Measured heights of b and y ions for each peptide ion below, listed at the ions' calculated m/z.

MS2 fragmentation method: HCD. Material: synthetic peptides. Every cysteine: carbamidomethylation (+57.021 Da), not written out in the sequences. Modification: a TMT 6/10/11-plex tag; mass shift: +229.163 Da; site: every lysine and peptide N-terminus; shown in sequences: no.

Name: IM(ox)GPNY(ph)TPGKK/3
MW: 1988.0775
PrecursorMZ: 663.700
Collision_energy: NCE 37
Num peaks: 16
343.254 67 b1
367.270 12 y2++
376.276 32 y1
444.308 100 y4++
490.290 16 b2
494.831 14 y5++
547.311 11 b3
721.894 27 y8++
750.405 33 y9++
758.407 8 b5
790.555 7 y3
807.412 5 b10++
823.922 9 y10++
887.608 45 y4
988.656 5 y5
1102.484 4 b7

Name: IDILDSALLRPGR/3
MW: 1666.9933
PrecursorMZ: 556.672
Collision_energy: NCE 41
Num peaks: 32
165.100 1 y3++
175.119 22 y1
232.140 2 y2
243.151 2 y4++
299.693 4 y5++
329.193 53 y3
343.254 12 b1
356.235 5 y6++
391.753 5 y7++
435.269 100 y8++
458.281 83 b2
485.294 4 y4
492.783 4 y9++
549.325 6 y10++
571.365 62 b3
598.378 5 y5
605.867 24 y11++
663.380 15 y12++
670.411 4 b10++
684.449 18 b4
711.462 4 y6
747.448 5 b12++
782.500 3 y7
799.476 45 b5
869.532 10 y8
886.508 14 b6
957.545 10 b7
984.559 5 y9
1070.630 3 b8
1097.643 3 y10
1183.714 1 b9
1325.754 1 y12

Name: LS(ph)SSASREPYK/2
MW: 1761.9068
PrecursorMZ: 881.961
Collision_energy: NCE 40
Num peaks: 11
343.254 39 b1
376.276 57 y1
539.339 8 y2
627.338 14 y9++
636.392 100 y3
765.434 18 y4
921.536 4 y5
1008.568 5 y6
1079.605 7 y7
1166.637 5 y8
1253.669 9 y9

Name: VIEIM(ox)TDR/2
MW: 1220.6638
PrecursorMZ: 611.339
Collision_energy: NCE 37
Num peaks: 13
175.119 100 y1
290.146 15 y2
329.239 42 b1
391.194 7 y3
442.323 28 b2
538.229 1 y4
571.365 91 b3
651.313 2 y5
684.449 46 b4
780.356 2 y6
831.485 4 b5
893.440 5 y7
1047.559 9 b7

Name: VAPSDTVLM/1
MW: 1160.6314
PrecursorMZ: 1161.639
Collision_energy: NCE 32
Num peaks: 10
329.239 62 b1
400.276 95 b2
497.328 3 b3
584.361 11 b4
699.387 100 b5
762.370 13 y7
800.435 59 b6
833.407 8 y8
899.504 69 b7
1012.588 53 b8

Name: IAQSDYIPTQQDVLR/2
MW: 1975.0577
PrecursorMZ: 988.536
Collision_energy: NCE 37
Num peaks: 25
175.119 45 y1
288.203 9 y2
343.254 69 b1
387.271 65 y3
414.291 47 b2
502.298 8 y4
542.350 30 b3
629.382 11 b4
630.357 7 y5
744.409 100 b5
758.416 5 y6
859.463 5 y7
907.472 77 b6
956.516 79 y8
1020.556 67 b7
1069.600 13 y9
1218.657 3 b9
1232.663 58 y10
1346.715 2 b10
1347.690 10 y11
1434.722 20 y12
1562.781 9 y13
1589.801 5 b12
1633.818 28 y14
1801.953 4 b14